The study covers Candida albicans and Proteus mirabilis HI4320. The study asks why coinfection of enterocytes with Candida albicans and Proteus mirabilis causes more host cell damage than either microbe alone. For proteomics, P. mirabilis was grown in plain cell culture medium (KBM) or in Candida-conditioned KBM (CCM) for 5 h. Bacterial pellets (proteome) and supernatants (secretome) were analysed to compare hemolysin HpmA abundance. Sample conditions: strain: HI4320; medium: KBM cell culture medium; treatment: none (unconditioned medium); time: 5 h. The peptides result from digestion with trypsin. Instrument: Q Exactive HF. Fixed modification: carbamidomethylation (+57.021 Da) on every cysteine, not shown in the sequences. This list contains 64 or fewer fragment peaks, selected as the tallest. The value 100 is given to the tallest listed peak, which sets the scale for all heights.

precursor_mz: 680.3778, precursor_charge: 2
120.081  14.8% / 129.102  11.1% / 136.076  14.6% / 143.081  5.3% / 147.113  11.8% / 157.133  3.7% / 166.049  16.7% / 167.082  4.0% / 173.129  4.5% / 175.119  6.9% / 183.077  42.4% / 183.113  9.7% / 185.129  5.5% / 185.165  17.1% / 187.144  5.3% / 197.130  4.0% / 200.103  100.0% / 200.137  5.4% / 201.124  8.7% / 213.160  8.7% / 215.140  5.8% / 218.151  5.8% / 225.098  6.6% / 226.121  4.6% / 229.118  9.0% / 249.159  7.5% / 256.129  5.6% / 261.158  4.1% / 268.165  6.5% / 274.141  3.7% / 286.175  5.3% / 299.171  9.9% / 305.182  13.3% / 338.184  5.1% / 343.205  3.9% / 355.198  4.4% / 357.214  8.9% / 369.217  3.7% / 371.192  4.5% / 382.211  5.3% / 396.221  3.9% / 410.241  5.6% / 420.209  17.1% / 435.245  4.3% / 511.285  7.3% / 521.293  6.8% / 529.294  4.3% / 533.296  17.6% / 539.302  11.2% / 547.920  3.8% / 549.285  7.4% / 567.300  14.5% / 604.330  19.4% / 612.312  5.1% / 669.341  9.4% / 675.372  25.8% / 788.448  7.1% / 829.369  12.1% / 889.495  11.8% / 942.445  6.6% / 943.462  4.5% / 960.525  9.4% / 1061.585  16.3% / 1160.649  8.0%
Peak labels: y1 = 147.113, y2 = 218.151, y3 = 305.182, y4 = 420.209, y5 = 533.296, y6 = 604.330, y7 = 675.372, y7++ = 338.184, y8 = 788.448, y9 = 889.495, y10 = 960.525, y11 = 1061.585, y12 = 1160.649, b2 = 200.103, b3 = 299.171, y1-H2O = 129.102, y2-NH3 = 201.124, b2-NH3 = 183.077, b4-H2O = 382.211, internal AA = 143.081, internal IA-CO = 157.133, internal IA = 185.129, internal TI-CO = 187.144, internal TI-H2O = 197.130, internal TI = 215.140, internal ID = 229.118, internal TAT-H2O = 256.129, internal ATI-H2O = 268.165, internal TAT = 274.141, internal ATI = 286.175, internal ATIA = 357.214, internal AAID = 371.192
Leading candidate: AQVTATIAAIDSAK
Confidence in the match: confident
Formula: C58H102N16O21
Calculated mass: 1358.7405 Da
Matched intensity: 63%
Bonds covered: 12 of 13
Protein: HlyD-family secretion protein (PMI1223, B4ETV3)
Protein positions: 174-187
Precursor neutral mass: 1358.741 Da